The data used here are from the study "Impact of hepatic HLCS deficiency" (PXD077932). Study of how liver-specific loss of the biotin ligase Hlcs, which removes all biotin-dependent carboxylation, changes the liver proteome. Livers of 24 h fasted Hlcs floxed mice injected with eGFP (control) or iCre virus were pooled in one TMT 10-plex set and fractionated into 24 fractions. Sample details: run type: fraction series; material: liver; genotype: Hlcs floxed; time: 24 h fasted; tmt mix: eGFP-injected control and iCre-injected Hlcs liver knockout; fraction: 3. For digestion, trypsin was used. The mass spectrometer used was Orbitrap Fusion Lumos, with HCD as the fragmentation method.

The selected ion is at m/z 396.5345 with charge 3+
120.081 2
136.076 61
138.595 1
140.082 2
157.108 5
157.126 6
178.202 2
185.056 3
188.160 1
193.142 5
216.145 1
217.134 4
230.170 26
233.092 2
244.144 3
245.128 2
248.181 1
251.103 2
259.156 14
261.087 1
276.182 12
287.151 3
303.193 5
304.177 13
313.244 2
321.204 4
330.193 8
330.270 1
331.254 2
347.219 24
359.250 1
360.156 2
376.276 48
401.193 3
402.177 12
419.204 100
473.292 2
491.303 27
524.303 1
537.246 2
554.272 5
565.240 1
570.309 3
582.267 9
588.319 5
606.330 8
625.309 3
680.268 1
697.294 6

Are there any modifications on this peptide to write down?
Reportable modification: yes; a TMT 6/10/11-plex tag on K7.

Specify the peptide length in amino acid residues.
Its length is 7 residues.

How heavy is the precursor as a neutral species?
The expression (m/z − 1.00728) × 3 evaluates to 1186.582 Da.

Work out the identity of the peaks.
immonium F (120.08), immonium Y (136.08), intact tag (230.17), a2 (276.18), b2-NH3 (287.15), b2 (304.18), y1-NH3 (359.25), y1 (376.28), b3-H2O (401.19), b3-NH3 (402.18), b3 (419.20), y2-H2O (473.29), y2 (491.30), a4 (554.27), b4-NH3 (565.24), b4 (582.27), y3-H2O (588.32), y3 (606.33), b5-NH3 (680.27), b5 (697.29)

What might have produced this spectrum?
  RFDYDDK[TMT6plex] (99%)

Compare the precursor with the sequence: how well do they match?
Calc. m/z 396.5347, error -0.4 ppm.

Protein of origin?
Cytochrome P450 2E1 (Cyp2e1, Q05421), residues 188 to 194.